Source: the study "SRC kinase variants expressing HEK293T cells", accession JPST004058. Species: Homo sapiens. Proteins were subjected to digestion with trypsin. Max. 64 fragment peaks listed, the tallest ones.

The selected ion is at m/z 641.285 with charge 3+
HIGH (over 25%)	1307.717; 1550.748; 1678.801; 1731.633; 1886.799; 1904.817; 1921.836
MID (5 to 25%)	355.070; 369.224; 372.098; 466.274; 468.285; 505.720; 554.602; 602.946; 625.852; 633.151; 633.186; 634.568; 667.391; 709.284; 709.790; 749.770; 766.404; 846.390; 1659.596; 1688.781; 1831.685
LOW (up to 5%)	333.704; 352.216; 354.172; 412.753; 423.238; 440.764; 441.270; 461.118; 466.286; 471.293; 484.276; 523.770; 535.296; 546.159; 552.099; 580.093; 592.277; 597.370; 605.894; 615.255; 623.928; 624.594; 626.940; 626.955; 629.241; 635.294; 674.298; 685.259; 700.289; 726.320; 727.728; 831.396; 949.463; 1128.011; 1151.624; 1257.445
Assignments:
369.224,y3 +PPR
333.704,y6++ +PVT
625.852,y12++
1307.717,y13 +G
1550.748,y14 +Y[Phospho]
1678.801,y15 +Q
372.098,b2 +Y[Phospho]Q
831.396,y15-NH3++
355.070,b2-NH3
1921.836,precursor
Peptide candidates:
1) Y[Phospho]QY[Phospho]GGLNSGRPVTPPR | fairly confident
Modifications: phosphorylation on Y1 and phosphorylation on Y3 | Elemental formula: C78H122N24O29P2 | Calculated mass: 1920.8285 Da | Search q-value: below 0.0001 | From protein: Serine/threonine-protein phosphatase PP1-beta catalytic subunit (PPP1CB, P62140) | Neutral mass: 1920.833 Da